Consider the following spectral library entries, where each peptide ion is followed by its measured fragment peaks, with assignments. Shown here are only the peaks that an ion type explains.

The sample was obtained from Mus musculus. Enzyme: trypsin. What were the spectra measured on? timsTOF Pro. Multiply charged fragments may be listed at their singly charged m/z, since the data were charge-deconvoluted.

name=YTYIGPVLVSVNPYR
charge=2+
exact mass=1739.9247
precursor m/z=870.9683
Product m/z	abundance	ion
265.115	0.08	b2
367.234	0.09	internal-IGPV
410.167	0.41	b3-H2O
428.176	0.22	b3
549.276	0.28	y4
735.376	0.33	y6
834.449	0.11	y7
947.529	0.18	y8
1046.619	0.13	y9
1143.653	0.09	y10
1200.676	1.00	y11
Probability: 0.99